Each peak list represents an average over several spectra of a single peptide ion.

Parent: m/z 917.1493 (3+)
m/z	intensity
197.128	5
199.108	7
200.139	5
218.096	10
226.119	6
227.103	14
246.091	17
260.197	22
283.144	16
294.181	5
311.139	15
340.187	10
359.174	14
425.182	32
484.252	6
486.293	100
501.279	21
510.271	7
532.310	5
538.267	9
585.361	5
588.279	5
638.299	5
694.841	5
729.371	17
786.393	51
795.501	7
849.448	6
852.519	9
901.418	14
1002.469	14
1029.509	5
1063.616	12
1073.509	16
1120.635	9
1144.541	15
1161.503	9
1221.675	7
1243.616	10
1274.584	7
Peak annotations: 260.197 is y2 +LK, 486.293 is y4 +PE, 585.361 is y5 +V, 795.501 is y7 +PL, 852.519 is y8 +G, 311.139 is b2 +YF, 425.182 is b3 +N, 538.267 is b4 +L, 849.448 is b7 +PTI, 283.144 is a2, 510.271 is a4, 197.128 is int. VP, 199.108 is int. PT, 227.103 is int. PE, 340.187 is int. PEL
Best candidate: YFNLPTILTTSFETGPN[Deamidated]GPLVPELK [uncertain] / YFN[Deamidated]LPTILTTSFETGPNGPLVPELK [outside chance]
The peaks do not settle the modification site.
Protein: Probable hydrolase YcaC (ycaC, P21367) | Taxon: Escherichia coli

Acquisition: The sample material stems from Escherichia coli. The technique used to fragment the peptides was HCD.